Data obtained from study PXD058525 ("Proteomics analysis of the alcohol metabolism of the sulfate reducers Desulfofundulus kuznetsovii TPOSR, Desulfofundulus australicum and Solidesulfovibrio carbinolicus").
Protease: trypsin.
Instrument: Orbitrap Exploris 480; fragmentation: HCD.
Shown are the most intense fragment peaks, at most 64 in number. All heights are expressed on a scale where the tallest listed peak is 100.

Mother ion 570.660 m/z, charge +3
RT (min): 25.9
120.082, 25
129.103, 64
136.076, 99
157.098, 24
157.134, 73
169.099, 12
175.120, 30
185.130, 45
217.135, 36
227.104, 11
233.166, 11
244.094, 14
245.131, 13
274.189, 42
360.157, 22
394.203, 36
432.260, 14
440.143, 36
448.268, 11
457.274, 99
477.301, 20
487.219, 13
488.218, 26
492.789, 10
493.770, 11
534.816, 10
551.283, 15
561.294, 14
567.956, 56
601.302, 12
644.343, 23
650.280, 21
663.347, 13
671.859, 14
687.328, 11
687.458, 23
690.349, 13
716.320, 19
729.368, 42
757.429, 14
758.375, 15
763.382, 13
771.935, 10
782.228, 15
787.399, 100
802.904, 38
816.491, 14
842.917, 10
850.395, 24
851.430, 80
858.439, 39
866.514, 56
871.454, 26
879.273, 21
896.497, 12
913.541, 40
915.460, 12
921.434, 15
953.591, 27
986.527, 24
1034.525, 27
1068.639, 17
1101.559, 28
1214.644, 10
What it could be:
* AIAGETVDPAGLVAAAKR (low, 60%)
Precursor neutral mass: 1708.958 Da
Fragment assignments: 175.120: y1, 953.591: y10, 477.301: y10^2+, 534.816: y11^2+, 185.130: b2, 157.134: a2